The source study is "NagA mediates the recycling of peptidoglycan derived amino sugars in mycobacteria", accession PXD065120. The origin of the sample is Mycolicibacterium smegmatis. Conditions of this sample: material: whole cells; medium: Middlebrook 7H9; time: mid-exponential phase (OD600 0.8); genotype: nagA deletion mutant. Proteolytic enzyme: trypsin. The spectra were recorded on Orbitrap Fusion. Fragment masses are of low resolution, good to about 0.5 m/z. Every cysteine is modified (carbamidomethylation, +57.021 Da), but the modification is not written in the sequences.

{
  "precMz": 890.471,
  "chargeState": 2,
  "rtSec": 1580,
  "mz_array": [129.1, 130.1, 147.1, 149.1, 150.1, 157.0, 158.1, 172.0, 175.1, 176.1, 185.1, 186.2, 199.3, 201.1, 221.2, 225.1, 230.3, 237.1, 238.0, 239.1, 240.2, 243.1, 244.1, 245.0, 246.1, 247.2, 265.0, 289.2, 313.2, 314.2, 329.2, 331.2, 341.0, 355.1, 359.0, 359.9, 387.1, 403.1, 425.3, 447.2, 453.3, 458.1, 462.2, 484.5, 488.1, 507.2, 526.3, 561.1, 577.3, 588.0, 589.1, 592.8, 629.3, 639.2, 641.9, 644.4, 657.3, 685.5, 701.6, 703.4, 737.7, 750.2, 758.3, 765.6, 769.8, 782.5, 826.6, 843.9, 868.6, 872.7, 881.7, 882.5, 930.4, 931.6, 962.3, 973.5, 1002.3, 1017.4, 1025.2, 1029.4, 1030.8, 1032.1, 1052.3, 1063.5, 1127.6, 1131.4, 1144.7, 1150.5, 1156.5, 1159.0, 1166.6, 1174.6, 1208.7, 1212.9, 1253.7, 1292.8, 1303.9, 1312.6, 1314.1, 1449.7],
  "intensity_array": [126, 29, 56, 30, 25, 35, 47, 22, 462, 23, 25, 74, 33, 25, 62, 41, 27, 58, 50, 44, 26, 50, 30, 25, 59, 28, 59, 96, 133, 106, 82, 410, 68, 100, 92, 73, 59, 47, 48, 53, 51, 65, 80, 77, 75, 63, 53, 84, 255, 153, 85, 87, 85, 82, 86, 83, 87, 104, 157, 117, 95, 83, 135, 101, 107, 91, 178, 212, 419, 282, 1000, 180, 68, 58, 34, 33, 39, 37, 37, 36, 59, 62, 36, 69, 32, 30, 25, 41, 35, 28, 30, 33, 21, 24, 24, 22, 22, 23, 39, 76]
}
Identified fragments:
- precursor-H2O^2, 881.7
- y1, 175.1
- y2, 331.2
- precursor-NH3^2, 882.5
- y13^2, 701.6
- y10^2, 588.0
- y14^2, 758.3
- y2-H2O, 313.2
- y5-NH3, 629.3
- b14, 1449.7
- b10, 1063.5
- y8-NH3, 930.4
- b5, 507.2
- b2, 265.0
- a2, 237.1
- y1-NH3, 158.1
- y10, 1174.6
- y12-H2O, 1312.6
Putative peptide: TYNAGVKVETATVDRR (prob. 0.99)
Calculated mass: 1778.9275 Da
Backbone bonds with an ion: 7 of 15
From protein: Elongation factor P (efp, A0QWR4)
Protein positions: 53-68
Protein's organism: Mycolicibacterium smegmatis
Measured neutral mass: 1778.927 Da
Order not fixed by the main ion series: T1-Y2, A4-G5, K7-T10, A11-D14